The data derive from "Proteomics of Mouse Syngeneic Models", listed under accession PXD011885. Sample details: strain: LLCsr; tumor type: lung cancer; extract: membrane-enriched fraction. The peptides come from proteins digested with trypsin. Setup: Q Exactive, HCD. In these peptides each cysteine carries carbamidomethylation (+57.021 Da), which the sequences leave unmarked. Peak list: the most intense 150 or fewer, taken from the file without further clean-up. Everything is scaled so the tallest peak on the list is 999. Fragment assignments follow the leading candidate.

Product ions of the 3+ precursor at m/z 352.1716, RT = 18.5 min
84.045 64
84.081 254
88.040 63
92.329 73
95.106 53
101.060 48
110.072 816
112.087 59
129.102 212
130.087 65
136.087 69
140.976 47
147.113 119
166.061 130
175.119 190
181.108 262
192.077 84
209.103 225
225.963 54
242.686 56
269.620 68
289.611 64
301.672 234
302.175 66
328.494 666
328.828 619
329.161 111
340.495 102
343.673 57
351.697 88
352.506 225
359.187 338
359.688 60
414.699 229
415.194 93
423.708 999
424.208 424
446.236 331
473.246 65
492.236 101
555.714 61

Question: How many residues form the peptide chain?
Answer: 9 amino acid residues.

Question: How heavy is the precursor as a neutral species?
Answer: The calculation (m/z − 1.00728) × 3 returns 1053.493 Da.

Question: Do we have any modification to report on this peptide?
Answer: No reportable modification.

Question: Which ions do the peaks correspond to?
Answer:
y1 175.119
y4 446.236
y5^2 301.672
y6^2 359.187
y7^2 423.708
y8^2 492.236
y8^3 328.494
b2 209.103
y7-18^2 414.699
y7-17^2 415.194
a2 181.108
imm(E-18) 84.045
imm(D) 88.040
imm(H) 110.072
imm(R-17) 112.087
y5^2 isotope 302.175
y8^3 isotope 328.828
y8^3 2nd isotope 329.161
y6^2 isotope 359.688
y7^2 isotope 424.208

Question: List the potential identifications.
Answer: AHEDRPSSR
Probability: 90%
Alternatives: -